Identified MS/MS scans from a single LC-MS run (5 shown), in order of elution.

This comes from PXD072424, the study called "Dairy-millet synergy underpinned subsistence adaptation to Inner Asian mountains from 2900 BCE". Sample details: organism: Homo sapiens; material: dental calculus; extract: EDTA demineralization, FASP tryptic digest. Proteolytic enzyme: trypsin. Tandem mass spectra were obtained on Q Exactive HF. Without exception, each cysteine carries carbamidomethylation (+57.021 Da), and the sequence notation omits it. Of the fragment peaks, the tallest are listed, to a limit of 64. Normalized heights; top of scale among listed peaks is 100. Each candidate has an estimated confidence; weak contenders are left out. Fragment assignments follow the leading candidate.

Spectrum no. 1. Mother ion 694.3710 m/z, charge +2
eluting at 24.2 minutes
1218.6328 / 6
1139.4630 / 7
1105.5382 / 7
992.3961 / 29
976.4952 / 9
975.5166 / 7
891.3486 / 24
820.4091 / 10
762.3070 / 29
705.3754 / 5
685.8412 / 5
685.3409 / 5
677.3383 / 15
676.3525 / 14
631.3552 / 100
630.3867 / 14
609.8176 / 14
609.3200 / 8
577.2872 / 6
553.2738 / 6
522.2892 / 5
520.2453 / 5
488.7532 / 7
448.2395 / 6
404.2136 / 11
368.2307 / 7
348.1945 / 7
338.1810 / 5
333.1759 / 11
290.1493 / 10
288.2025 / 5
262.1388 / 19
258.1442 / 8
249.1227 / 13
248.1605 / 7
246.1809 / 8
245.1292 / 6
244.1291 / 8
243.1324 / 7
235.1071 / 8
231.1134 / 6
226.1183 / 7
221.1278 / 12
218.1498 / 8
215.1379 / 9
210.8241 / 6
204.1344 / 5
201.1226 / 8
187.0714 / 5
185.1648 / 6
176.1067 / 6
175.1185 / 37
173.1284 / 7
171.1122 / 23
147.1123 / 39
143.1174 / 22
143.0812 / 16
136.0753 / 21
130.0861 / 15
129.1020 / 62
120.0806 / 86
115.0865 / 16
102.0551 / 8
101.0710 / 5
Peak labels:
  129.1020 y1-H2O+
  147.1123 y1+
  171.1122 b2+
  143.1174 a2+
  130.0861 y1-NH3+
  609.3200 y11++
  102.0551 E immonium
  258.1442 y2-H2O+
  975.5166 y9+
  448.2395 y4+
  705.3754 y6+
Likeliest peptide: AVLEGVNKETAEK
Est. probability: 0.90

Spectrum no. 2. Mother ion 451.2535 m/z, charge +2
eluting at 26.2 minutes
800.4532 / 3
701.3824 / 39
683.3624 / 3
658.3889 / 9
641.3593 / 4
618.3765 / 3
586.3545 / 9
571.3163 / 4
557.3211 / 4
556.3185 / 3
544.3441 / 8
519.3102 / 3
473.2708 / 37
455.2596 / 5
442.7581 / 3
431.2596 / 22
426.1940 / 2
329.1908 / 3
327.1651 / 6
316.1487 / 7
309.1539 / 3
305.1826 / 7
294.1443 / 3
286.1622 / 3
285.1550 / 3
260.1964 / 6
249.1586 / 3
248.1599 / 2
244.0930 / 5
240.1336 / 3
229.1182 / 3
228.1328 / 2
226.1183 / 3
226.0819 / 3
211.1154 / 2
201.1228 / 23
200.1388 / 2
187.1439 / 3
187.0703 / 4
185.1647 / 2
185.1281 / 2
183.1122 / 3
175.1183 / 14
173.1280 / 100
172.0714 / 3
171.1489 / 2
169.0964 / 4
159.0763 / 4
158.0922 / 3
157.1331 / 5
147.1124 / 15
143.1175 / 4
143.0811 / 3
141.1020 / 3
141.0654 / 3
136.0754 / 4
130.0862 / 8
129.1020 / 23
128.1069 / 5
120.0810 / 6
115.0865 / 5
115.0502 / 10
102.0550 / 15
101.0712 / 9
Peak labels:
  173.1280 a2+
  701.3824 y7+
  473.2708 y5+
  201.1228 b2+
  129.1020 y1-H2O+
  147.1124 y1+
  586.3545 y6+
  130.0862 y1-NH3+
  316.1487 b3+
  305.1826 y3+
  327.1651 int(PAGT)
  455.2596 y5-H2O+
  169.0964 int(PA)
  159.0763 int(GT)
  226.1183 int(PAG)
  229.1182 int(DL)
  183.1122 b2-H2O+
  141.1020 int(PA-CO)
  800.4532 y8+
  141.0654 int(GT-H2O)
  248.1599 y2+
  228.1328 y5-H2O++
Likeliest peptide: TVDLPAGTK
Est. probability: 0.99

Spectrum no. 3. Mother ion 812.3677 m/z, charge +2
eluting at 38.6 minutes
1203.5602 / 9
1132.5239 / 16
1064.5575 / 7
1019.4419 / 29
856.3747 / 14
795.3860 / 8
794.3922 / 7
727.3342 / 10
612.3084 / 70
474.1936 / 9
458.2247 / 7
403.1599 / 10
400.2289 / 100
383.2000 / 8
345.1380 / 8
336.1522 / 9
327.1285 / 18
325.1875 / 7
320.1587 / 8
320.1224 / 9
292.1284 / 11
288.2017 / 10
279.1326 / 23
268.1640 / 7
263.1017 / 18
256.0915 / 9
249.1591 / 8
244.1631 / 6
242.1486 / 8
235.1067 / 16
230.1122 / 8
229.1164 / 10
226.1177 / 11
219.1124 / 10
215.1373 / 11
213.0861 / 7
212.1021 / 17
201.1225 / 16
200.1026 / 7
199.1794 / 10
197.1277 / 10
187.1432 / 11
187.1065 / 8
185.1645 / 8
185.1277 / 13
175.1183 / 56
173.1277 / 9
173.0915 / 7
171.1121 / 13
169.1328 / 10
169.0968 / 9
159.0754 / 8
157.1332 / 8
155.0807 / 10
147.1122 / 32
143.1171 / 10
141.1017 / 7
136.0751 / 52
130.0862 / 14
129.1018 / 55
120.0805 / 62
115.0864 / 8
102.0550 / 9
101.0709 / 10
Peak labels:
  400.2289 y3+
  612.3084 y5+
  120.0805 F immonium
  175.1183 y1+
  136.0751 Y immonium
  1019.4419 y8+
  263.1017 b2+
  212.1021 int(GTA-H2O)
  1132.5239 y9+
  235.1067 a2+
  856.3747 y7+
  185.1277 int(AL)
  226.1177 int(PQ)
  292.1284 a3+
  403.1599 b4-H2O+
  101.0709 Q immonium
  727.3342 y6+
  155.0807 int(TA-H2O)
  474.1936 b5-H2O+
  1203.5602 y10+
  320.1224 b3+
  102.0550 E immonium
  157.1332 int(AL-CO)
  159.0754 int(GT)
  345.1380 int(DGTA)
  230.1122 int(GTA)
  383.2000 y3-NH3+
  173.0915 int(TA)
  213.0861 int(DP)
Likeliest peptide: FDGTALYEDPDPQR
Est. probability: 0.99

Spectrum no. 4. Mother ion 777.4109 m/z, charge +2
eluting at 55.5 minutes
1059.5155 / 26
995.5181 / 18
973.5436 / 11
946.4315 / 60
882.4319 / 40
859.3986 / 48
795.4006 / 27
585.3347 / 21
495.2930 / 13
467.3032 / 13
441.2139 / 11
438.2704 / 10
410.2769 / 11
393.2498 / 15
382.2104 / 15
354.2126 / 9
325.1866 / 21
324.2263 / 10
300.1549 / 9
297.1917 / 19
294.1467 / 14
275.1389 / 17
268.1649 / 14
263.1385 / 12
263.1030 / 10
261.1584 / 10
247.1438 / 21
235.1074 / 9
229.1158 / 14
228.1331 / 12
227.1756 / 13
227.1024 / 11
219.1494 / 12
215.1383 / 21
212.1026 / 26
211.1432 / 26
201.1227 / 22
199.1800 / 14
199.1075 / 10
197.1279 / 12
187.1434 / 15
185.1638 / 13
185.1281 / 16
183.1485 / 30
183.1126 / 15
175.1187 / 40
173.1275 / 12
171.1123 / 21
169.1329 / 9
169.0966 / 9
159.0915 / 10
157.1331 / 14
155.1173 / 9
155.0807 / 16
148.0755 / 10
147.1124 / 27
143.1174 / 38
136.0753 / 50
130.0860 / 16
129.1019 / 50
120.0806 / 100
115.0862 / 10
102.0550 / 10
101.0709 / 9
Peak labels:
  120.0806 F immonium
  946.4315 y8+
  129.1019 y1-H2O+
  859.3986 y7+
  882.4319 y8-CH4SO+
  143.1174 a2+
  795.4006 y7-CH4SO+
  147.1124 y1+
  212.1026 int(GGP)
  1059.5155 y9+
  325.1866 int(IGGP)
  171.1123 b2+
  995.5181 y9-CH4SO+
  130.0860 y1-NH3+
  382.2104 b5+
  268.1649 int(GPL)
  294.1467 y2+
  495.2930 b6+
  228.1331 b3+
  441.2139 y3+
  324.2263 int(PLL)
  354.2126 a5+
Likeliest peptide: GIGGPLLSPSSFFM[Oxidation]K
Est. probability: 0.90

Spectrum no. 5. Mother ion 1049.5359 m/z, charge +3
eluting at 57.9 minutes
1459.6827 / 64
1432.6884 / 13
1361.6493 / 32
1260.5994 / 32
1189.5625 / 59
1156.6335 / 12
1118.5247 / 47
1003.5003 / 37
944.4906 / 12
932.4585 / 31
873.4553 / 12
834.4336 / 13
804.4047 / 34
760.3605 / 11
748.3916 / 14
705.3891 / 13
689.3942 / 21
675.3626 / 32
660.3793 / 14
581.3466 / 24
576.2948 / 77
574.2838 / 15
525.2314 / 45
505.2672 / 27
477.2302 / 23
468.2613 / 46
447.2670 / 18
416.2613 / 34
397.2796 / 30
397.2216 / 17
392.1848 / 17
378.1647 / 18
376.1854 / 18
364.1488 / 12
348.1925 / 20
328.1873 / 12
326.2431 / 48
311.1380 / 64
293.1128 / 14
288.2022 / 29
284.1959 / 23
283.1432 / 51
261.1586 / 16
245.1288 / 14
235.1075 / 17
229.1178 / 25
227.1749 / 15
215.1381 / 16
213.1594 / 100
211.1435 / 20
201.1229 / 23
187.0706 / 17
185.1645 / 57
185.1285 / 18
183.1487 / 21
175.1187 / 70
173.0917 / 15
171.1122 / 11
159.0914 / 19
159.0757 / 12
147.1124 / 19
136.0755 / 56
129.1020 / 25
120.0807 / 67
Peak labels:
  213.1594 b2+
  576.2948 y5+
  175.1187 y1+
  1189.5625 y11+
  185.1645 a2+
  136.0755 Y immonium
  326.2431 b3+
  1118.5247 y10+
  468.2613 int(PIWA)
  1003.5003 y9+
  804.4047 y7+
  416.2613 y4+
  1361.6493 y13+
  1260.5994 y12+
  675.3626 y6+
  932.4585 y8+
  397.2796 b4+
  288.2022 y2+
  229.1178 int(EV)
  581.3466 int(PIWAI)
  201.1229 int(EV-CO)
  284.1959 int(VIA)
  689.3942 b6+
  183.1487 int(PI-CO)
  211.1435 int(PI)
  348.1925 int(IAY)
  159.0914 W immonium
  185.1285 int(IA)
  397.2216 int(PIW)
  187.0706 int(GE)
  235.1075 int(AY)
  173.0917 int(TA)
  293.1128 int(YE)
  1432.6884 y14+
  364.1488 int(AYE)
  159.0757 int(GT)
  1156.6335 b10+
  171.1122 int(IG)
Likeliest peptide: IVIAYEPIWAIGTGETATAADAQEVCGAIR
Est. probability: 0.99